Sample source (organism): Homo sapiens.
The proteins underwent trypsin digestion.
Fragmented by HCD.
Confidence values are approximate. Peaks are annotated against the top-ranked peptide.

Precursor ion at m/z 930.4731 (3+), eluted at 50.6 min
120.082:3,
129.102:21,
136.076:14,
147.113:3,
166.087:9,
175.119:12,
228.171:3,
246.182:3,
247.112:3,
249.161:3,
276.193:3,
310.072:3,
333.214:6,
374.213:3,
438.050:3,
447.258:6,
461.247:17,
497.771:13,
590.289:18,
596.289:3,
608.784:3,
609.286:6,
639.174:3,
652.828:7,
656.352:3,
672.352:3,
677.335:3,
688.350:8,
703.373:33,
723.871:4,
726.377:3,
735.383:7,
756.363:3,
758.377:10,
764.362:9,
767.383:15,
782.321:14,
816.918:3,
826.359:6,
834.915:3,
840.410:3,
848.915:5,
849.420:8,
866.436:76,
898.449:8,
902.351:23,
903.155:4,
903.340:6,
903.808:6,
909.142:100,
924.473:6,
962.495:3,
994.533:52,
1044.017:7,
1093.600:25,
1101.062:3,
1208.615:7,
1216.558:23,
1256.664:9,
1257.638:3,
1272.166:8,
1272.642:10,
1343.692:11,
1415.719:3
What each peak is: y1 +R = 175.119, y4 +AGA = 374.213, y5 +S = 461.247, y6 +E = 590.289, y7 +L = 703.373, y8 +Y = 866.436, y9 +K = 994.533, y9 2+ = 497.771, y10 +V = 1093.600, y11 +Y = 1256.664, y12 +S = 1343.692, y12 2+ = 672.352, y22 2+ = 1272.166, b2 +VM(+15.99) = 247.112, b9 2+ = 596.289, b10 2+ +I = 652.828, b11 2+ +A = 688.350, b12 2+ +A = 723.871, b13 2+ +S = 767.383, b14 2+ +Y = 848.915, b15 2+ +V = 898.449, b16 2+ +K = 962.495, b17 2+ +Y = 1044.017, b20 2+ +LES = 1208.615, b22 2+ +AG = 1272.642, y8-NH3 = 849.420, b13-H2O 2+ = 758.377, b14-NH3 2+ = 840.410, prec-CH4SO 3+ = 909.142, prec-H2O 3+ = 924.473, internal VK = 228.171, immonium Y = 136.076
Proposed peptide: VM(+15.99)KNYGRYYIAASYVKYLESAGAR
Estimated confidence: near certain
Alternative assignments: none in contention
Monoisotopic mass: 2788.4007 Da
Precursor error: -1.1 ppm
Measured neutral mass: 2788.397 Da